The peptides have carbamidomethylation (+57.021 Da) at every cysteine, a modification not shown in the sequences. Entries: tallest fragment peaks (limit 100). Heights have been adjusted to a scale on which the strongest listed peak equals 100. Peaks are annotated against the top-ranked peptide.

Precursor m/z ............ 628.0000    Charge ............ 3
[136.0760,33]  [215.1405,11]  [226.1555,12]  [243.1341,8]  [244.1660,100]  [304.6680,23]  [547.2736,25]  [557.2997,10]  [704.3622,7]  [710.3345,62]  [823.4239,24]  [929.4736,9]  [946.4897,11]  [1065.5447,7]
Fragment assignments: 244.1660 y2, 710.3345 y6, 136.0760 imm(Y), 547.2736 y5, 823.4239 y7, 226.1555 y2-18, 946.4897 b8, 215.1405 b2, 557.2997 b5, 929.4736 b8-17, 243.1341 internal-LE, 704.3622 b6, 1065.5447 y9
Proposed peptide: LTDNIFLEILYSTDPK [99%]
Mods: none; Chemical formula: C87H136N18O28; Calculated monoisotopic mass: 1880.9771 Da; Error: +0.5 ppm; Bond coverage: 9 of 15; Neutral mass: 1880.978 Da; Residues whose order the peaks leave open: L1-T2, D3-I5, S12-D14, P15-K16

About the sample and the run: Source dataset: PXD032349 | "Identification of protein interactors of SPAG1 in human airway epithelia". Derived from Homo sapiens. Digestion protease: trypsin. Setup: Q Exactive HF, HCD.